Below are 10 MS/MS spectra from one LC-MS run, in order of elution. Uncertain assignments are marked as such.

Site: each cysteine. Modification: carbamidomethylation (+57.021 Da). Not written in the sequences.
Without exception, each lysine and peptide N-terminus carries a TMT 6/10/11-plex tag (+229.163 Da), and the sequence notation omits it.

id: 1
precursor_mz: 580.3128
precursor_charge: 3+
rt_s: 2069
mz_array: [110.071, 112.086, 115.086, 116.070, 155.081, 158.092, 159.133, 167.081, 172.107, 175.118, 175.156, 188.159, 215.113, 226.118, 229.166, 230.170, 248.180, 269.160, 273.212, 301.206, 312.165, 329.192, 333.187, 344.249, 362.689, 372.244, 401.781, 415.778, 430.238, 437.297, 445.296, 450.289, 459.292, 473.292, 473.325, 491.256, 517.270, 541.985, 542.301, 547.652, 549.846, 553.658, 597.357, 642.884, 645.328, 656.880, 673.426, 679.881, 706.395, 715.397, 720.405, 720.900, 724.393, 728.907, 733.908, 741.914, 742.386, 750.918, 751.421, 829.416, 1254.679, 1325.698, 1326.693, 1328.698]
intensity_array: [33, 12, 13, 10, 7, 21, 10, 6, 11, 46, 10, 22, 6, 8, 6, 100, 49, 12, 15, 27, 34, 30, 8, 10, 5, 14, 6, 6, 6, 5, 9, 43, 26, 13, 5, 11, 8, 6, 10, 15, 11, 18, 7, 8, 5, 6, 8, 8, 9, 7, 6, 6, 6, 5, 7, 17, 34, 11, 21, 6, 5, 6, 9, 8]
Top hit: AATKS[Phospho]PQSTPGR
How sure: secure
Assignments: 230.170 is intact tag | 175.118 is y1 | 450.289 is b5-H3PO4 2+ | 312.165 is y3-NH3 | 742.386 is y7 | 329.192 is y3 | 301.206 is b1 | 158.092 is y1-NH3 | 273.212 is a1 | 547.652 is parent-H3PO4 3+ | 372.244 is b2 | 473.292 is b3 | 112.086 is Imm-R-NH3 | 344.249 is a2 | 445.296 is a3 | 517.270 is y5 | 430.238 is y4 | 415.778 is b4 2+ | 656.880 is b9-H3PO4 2+ | 215.113 is y2-NH3 | 362.689 is y7-H2O 2+ | 645.328 is y6

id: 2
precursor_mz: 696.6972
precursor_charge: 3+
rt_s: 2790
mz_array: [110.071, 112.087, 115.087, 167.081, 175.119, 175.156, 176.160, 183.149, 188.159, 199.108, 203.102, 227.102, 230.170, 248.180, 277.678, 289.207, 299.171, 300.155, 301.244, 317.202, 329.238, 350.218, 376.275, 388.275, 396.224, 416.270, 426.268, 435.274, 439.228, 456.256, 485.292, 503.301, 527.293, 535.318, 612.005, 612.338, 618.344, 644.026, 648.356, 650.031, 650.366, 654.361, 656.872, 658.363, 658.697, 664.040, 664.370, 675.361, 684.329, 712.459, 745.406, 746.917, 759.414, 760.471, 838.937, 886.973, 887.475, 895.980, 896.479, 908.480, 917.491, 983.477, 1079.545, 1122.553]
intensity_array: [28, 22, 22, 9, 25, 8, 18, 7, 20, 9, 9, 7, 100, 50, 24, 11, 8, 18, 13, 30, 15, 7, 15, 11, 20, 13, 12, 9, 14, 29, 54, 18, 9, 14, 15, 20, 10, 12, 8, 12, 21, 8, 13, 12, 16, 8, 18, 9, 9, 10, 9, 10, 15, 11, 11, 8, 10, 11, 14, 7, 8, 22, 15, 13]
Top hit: SVS[Phospho]PLRPETEARPPSR
How sure: probable
Also possible: SVSPLRPET[Phospho]EARPPSR, outside chance
Positional isomers that this scan does not fully resolve.
Assignments, assuming the first: 230.170 is intact tag | 485.292 is b3-H3PO4 | 317.202 is b1 | 456.256 is y4 | 175.119 is y1 | 112.087 is Imm-R-NH3 | 664.370 is parent-H3PO4 3+ M+1 | 439.228 is y4-NH3 | 416.270 is b2 | 1122.553 is y10-NH3 | 426.268 is b6-H3PO4 2+ | 388.275 is a2 | 289.207 is a1 | 684.329 is int. PETEAR | 654.361 is b10-H3PO4 2+ | 664.040 is parent-H3PO4 3+

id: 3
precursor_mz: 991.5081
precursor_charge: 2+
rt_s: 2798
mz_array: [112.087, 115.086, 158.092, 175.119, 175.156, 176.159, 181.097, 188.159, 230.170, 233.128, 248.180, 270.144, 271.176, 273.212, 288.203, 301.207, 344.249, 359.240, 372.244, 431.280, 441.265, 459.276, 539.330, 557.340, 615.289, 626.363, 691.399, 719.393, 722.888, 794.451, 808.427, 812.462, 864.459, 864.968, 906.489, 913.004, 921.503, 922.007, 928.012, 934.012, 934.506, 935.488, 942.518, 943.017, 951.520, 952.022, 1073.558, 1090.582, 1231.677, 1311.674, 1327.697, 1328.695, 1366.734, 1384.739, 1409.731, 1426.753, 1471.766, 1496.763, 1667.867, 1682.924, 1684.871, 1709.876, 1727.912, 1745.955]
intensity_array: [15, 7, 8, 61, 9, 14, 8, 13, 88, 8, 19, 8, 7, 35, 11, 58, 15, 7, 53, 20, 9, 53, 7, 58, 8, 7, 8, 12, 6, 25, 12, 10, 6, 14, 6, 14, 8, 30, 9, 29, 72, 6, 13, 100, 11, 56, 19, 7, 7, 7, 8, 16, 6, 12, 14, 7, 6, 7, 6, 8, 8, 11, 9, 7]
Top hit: AASPYSQRPAS[Phospho]PTAIR
How sure: secure
Assignments: 230.170 is intact tag | 175.119 is y1 | 301.207 is b1 | 557.340 is y5 | 459.276 is b3 | 372.244 is b2 | 273.212 is a1 | 794.451 is y8-H3PO4 | 431.280 is a3 | 1073.558 is b8-NH3 | 1328.695 is y12-H3PO4 | 344.249 is a2 | 112.087 is Imm-R-NH3 | 942.518 is parent-H3PO4 2+ | 719.393 is b5 | 288.203 is y2 | 441.265 is b3-H2O | 158.092 is y1-NH3 | 270.144 is int. PTA | 691.399 is a5 | 1327.697 is b11-H3PO4 | 359.240 is y3 | 626.363 is y6-H3PO4 | 1090.582 is b8 | 271.176 is y2-NH3 | 539.330 is y5-H2O

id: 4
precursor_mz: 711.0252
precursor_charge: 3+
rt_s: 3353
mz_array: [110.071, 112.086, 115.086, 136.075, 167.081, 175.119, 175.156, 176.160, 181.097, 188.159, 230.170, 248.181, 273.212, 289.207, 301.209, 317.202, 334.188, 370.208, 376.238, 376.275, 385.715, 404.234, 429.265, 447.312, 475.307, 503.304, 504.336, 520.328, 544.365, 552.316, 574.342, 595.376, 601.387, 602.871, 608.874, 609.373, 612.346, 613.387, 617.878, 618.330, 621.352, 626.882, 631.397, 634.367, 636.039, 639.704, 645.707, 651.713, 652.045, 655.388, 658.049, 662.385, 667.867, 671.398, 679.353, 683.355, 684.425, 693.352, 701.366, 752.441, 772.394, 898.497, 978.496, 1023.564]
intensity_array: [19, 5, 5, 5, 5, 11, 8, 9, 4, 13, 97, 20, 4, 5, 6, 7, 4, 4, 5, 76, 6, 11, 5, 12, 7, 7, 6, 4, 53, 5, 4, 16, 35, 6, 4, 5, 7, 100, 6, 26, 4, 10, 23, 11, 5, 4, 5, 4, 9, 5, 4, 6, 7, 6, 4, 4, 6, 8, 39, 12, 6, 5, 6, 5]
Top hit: SSVDT[Phospho]PPRLST[Phospho]PQK
How sure: probable
Also possible: SSVDT[Phospho]PPRLS[Phospho]TPQK, outside chance
Positional isomers that this scan does not fully resolve.
Assignments, assuming the first: 230.170 is intact tag | 376.275 is y1 | 701.366 is b5-H3PO4 | 601.387 is y3 | 618.330 is b4 | 404.234 is b2 | 317.202 is b1 | 475.307 is a3 | 503.304 is b3 | 504.336 is y2 | 617.878 is y9-H3PO4 2+ | 684.425 is y4-H3PO4 | 289.207 is a1 | 112.086 is Imm-R-NH3 | 376.238 is a2

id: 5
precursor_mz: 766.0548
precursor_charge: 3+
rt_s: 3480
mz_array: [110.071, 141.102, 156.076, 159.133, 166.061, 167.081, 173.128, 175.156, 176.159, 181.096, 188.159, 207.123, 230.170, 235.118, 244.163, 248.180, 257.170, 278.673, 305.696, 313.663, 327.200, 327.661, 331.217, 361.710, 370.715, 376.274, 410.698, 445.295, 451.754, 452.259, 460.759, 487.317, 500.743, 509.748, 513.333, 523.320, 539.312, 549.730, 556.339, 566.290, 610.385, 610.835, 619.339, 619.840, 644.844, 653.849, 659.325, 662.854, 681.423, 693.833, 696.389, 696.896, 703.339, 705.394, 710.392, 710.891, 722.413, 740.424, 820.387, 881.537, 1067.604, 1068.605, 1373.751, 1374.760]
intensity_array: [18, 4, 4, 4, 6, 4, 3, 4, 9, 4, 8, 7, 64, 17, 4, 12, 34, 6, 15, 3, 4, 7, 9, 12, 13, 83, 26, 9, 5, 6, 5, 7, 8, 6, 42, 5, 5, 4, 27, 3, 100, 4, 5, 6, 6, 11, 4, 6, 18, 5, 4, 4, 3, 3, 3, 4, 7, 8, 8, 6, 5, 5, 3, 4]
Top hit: TRS[Phospho]PS[Phospho]PTLGESLAPHK
How sure: uncertain
Also possible: TRS[Phospho]PSPT[Phospho]LGESLAPHK, uncertain
Positional isomers that this scan does not fully resolve.
Assignments, assuming the first: 610.385 is y3 | 376.274 is y1 | 230.170 is intact tag | 513.333 is y2 | 257.170 is y2 2+ | 556.339 is b3-H3PO4 | 410.698 is b5-H3PO4 2+ | 110.071 is Imm-H | 681.423 is y4 | 235.118 is int. PH | 305.696 is y3 2+ | 331.217 is b1 | 820.387 is b5-H3PO4 | 487.317 is b2 | 207.123 is int. PH-CO | 327.661 is b3 2+ | 278.673 is b3-H3PO4 2+ | 881.537 is y6 | 509.748 is b7-H3PO4 2+ | 1068.605 is y8 M+1 | 1067.604 is y8 | 244.163 is b2 2+ | 549.730 is b7-H2O 2+ | 659.325 is b10-H3PO4 2+ | 327.200 is b4-H3PO4 2+ | 566.290 is b8-H3PO4 2+

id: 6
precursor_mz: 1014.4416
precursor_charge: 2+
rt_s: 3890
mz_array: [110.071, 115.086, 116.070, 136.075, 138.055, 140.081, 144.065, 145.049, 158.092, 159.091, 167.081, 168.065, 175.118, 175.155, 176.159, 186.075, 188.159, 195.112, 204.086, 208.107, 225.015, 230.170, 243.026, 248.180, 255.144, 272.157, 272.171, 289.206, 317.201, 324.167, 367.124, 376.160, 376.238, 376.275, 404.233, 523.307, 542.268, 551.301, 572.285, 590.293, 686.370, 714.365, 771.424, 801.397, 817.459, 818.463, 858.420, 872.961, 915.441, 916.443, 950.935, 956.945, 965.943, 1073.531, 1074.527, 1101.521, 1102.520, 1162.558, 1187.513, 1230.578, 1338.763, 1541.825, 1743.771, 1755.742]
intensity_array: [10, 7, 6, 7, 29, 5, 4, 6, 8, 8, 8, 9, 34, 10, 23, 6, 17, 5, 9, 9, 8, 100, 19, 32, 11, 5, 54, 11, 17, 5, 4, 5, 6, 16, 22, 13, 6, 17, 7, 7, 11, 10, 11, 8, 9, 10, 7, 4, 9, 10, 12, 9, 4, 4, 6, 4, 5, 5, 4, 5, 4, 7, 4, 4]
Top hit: SSFYSGGWQEGSSS[Phospho]PR
How sure: probable
Also possible: SSFYSGGWQEGS[Phospho]SSPR, outside chance; SSFYSGGWQEGSS[Phospho]SPR, outside chance
Positional isomers that this scan does not fully resolve.
Assignments, assuming the first: 230.170 is intact tag | 272.171 is y2 | 175.118 is y1 | 404.233 is b2 | 317.201 is b1 | 551.301 is b3 | 523.307 is a3 | 255.144 is y2-NH3 | 686.370 is a4 | 289.206 is a1 | 714.365 is b4 | 915.441 is b7 | 159.091 is Imm-W | 801.397 is b5 | 158.092 is y1-NH3 | 858.420 is b6 | 136.075 is Imm-Y | 376.238 is a2 | 1102.520 is b8 M+1 | 1101.521 is b8

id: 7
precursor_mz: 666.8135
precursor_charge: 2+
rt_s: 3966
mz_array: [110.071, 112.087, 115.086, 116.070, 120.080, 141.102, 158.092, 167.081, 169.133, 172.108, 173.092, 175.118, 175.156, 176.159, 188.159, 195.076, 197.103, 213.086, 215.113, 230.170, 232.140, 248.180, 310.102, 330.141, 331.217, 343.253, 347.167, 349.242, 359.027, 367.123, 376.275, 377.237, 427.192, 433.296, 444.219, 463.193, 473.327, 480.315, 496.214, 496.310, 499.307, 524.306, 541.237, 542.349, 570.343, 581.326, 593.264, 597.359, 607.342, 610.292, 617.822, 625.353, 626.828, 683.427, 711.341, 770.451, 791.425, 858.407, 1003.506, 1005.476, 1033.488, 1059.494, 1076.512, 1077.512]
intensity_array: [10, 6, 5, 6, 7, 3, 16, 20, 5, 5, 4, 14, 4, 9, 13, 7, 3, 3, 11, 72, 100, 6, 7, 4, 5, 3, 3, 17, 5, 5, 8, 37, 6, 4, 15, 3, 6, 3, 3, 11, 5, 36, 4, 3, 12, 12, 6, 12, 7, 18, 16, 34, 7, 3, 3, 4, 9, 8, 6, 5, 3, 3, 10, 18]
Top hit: FFTPS[Phospho]PDGR
How sure: secure
Assignments: 232.140 is y2 | 230.170 is intact tag | 377.237 is b1 | 524.306 is b2 | 625.353 is b3 | 610.292 is y6-H3PO4 | 349.242 is a1 | 617.822 is parent-H3PO4 2+ | 158.092 is y1-NH3 | 444.219 is y4 | 175.118 is y1 | 597.359 is a3 | 215.113 is y2-NH3 | 496.310 is a2 | 791.425 is b5-H3PO4 | 858.407 is y8-H3PO4 | 607.342 is b3-H2O | 120.080 is Imm-F | 1003.506 is b7-H3PO4 | 112.087 is Imm-R-NH3 | 427.192 is y4-NH3 | 330.141 is y3-NH3 | 711.341 is y7-H3PO4 | 213.086 is int. PD | 347.167 is y3

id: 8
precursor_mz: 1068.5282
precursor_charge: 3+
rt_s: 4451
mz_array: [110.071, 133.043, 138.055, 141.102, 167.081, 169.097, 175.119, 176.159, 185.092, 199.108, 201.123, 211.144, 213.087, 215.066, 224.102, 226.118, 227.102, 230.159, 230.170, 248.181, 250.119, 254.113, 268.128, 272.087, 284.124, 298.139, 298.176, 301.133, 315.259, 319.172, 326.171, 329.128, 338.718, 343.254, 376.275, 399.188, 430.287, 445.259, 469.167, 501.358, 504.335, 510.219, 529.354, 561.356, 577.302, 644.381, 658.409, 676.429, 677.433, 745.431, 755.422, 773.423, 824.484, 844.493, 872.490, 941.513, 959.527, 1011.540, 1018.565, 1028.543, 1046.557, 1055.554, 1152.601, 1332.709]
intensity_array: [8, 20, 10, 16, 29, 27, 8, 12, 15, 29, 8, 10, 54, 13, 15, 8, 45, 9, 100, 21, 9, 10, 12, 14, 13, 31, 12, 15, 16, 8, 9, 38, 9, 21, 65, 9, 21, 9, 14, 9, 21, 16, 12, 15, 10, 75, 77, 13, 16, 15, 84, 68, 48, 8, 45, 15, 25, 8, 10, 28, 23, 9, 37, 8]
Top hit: LSVDEVSSPSTPEAPDIPACPS[Phospho]PGQK
How sure: secure
Assignments: 230.170 is intact tag | 658.409 is y4 | 644.381 is b4 | 773.423 is b5 | 376.275 is y1 | 213.087 is int. PD | 824.484 is y6-H3PO4 | 227.102 is int. PE | 872.490 is b6 | 329.128 is int. PAC | 1152.601 is y9-H3PO4 | 298.139 is int. PEA | 167.081 is int. SP-H2O | 199.108 is int. TP | 1028.543 is b8-H2O | 169.097 is int. AP | 959.527 is b7 | 1046.557 is b8 | 430.287 is b2 | 343.254 is b1 | 504.335 is y2 | 133.043 is Imm-C(cam) | 510.219 is int. PEAPD | 315.259 is a1 | 141.102 is int. AP-CO | 745.431 is a5 | 185.092 is int. SP | 561.356 is y3 | 941.513 is b7-H2O | 284.124 is int. APD | 529.354 is b3 | 211.144 is int. IP | 1018.565 is a8 | 399.188 is int. TPEA | 501.358 is a3 | 1055.554 is y8-H3PO4 | 326.171 is int. PDI | 844.493 is a6

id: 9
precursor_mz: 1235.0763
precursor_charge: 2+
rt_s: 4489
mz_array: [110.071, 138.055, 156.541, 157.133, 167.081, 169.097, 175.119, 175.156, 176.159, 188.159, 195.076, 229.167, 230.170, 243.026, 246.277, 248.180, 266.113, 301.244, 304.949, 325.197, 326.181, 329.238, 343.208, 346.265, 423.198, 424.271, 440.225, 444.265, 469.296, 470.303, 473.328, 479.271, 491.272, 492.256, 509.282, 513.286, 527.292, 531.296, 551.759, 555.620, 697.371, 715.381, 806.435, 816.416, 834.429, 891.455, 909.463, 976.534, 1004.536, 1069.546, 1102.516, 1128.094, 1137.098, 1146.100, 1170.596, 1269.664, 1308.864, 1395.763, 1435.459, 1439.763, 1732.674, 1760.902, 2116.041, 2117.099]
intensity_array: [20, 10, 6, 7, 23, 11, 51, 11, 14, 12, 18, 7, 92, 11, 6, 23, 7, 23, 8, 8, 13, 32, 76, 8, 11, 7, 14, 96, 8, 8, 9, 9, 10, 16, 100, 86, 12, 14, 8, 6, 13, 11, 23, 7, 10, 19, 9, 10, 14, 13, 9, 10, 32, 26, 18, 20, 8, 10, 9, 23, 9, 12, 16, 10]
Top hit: VDS[Phospho]PSHGLVTSSLCIPS[Phospho]PAR
How sure: favoured
Also possible: VDSPS[Phospho]HGLVTSSLCIPS[Phospho]PAR, outside chance; VDS[Phospho]PSHGLVTSS[Phospho]LCIPSPAR, outside chance
Positional isomers that this scan does not fully resolve.
Assignments, assuming the first: 509.282 is y5-H3PO4 | 444.265 is b2 | 230.170 is intact tag | 513.286 is b3-H3PO4 | 343.208 is y3 | 175.119 is y1 | 329.238 is b1 | 1439.763 is y14-H3PO4 | 301.244 is a1 | 1269.664 is y12-H3PO4 | 110.071 is Imm-H | 891.455 is b7-H3PO4 | 1170.596 is y11-H3PO4 | 492.256 is int. PSHGL | 1004.536 is b8-H3PO4 | 1069.546 is y10-H3PO4 | 697.371 is b5-H3PO4 | 326.181 is y3-NH3 | 1760.902 is y17-H3PO4 | 169.097 is int. PA | 834.429 is b6-H3PO4 | 1102.516 is b8 | 325.197 is y3-H2O

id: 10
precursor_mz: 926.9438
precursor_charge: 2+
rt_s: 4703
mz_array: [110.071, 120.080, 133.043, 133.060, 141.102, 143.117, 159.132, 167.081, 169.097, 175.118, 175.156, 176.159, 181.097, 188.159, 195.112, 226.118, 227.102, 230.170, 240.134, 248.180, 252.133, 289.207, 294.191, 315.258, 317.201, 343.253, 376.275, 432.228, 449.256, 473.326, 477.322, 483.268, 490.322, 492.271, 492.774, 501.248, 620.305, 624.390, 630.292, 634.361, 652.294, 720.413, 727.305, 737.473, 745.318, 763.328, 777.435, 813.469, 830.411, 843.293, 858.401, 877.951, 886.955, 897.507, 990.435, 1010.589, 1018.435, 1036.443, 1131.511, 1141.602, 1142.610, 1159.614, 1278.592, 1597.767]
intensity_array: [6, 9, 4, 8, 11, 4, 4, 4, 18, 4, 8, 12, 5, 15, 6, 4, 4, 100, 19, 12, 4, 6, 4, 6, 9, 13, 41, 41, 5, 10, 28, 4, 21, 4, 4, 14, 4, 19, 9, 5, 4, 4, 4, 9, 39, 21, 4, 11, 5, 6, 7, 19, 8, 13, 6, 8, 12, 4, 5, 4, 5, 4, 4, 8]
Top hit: SDS[Phospho]EDICLFTK
How sure: secure
Assignments: 230.170 is intact tag | 376.275 is y1 | 432.228 is b2 | 745.318 is b5-H3PO4 | 477.322 is y2 | 624.390 is y3 | 877.951 is parent-H3PO4 2+ | 501.248 is b3-H3PO4 | 897.507 is y5 | 1018.435 is b7-H3PO4 | 630.292 is b4-H3PO4 | 317.201 is b1 | 737.473 is y4 | 120.080 is Imm-F | 1010.589 is y6 | 858.401 is b6-H3PO4 | 289.207 is a1 | 843.293 is b5 | 449.256 is y5 2+ | 1131.511 is b8-H3PO4 | 1278.592 is b9-H3PO4 | 133.043 is Imm-C(cam)

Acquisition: Source species: Homo sapiens. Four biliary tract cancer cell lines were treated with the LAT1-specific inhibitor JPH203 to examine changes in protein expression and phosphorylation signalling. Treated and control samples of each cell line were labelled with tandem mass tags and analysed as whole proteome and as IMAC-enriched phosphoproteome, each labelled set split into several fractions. Digestion was done with trypsin. The experiment used Q Exactive as its mass spectrometer.